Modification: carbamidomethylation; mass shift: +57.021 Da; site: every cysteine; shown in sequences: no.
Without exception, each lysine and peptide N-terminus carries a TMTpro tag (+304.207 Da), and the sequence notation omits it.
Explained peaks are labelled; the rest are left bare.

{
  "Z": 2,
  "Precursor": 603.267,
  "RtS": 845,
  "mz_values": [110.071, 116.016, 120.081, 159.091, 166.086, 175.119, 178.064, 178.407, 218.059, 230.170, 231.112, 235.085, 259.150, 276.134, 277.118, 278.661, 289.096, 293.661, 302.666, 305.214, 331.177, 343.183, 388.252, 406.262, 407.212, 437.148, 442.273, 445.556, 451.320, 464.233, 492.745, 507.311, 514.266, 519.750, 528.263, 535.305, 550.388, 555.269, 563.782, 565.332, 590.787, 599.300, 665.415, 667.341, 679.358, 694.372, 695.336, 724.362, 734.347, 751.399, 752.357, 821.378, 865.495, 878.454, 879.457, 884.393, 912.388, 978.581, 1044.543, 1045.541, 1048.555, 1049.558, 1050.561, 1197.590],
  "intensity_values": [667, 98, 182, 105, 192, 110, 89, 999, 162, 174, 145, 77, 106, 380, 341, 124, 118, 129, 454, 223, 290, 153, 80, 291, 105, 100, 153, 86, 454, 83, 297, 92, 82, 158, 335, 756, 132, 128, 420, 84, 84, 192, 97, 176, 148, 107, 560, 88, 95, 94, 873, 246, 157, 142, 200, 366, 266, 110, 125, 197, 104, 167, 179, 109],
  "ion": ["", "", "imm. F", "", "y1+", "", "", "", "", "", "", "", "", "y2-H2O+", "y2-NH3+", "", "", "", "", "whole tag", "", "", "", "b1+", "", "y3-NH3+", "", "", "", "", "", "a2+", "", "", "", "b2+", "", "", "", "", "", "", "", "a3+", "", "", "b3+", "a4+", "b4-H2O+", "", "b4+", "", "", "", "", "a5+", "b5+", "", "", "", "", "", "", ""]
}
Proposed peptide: TECGCQF (99%)
Modified residues: only the fixed ones | Formula: C43[13C]7H77N11[15N]2O17S2 | Cleavages seen: 6 of 6 | Protein match: Cullin-3 (CUL3, Q13618) | Species: Homo sapiens | Precursor neutral mass: 1204.519 Da | Peptide ends: one end was not made by the enzyme

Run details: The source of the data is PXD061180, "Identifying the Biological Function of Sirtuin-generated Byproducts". Sample source (organism): Homo sapiens. For digestion, trypsin was used. The instrument was Orbitrap Fusion Lumos, and the fragmentation method was HCD.